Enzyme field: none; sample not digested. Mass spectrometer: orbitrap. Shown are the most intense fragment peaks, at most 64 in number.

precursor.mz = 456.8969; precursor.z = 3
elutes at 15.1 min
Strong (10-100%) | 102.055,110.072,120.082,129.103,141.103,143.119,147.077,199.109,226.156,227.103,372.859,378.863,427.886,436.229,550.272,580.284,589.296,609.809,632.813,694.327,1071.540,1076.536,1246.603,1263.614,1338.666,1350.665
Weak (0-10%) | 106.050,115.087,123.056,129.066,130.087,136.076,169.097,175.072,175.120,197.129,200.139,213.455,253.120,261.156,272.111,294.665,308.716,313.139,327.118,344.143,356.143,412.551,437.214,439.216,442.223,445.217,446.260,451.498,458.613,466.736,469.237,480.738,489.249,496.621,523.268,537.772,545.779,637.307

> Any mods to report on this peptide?
Modifications to report: none.

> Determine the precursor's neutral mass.
The calculation (m/z − 1.00728) × 3 returns 1367.669 Da.

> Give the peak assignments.
y1 +S 106.050, y2 +F 253.120, y5 +GGR 523.268, y6 +G 580.284, y7 +G 637.307, y8 +G 694.327, y10^2 +RS 469.237, y13^3 +STR 427.886, b2 +SS 175.072, b5^2 +TRR 294.665, b11^2 480.738, y11-NH3 1076.536, y12-NH3^2 589.296, y13-NH3^2 632.813, b12-NH3^2 550.272, b13-NH3 1246.603, a2 147.077, Imm-F 120.082

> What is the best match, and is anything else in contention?
1. SSTRRSGGGGGRFS [very strong, 99%]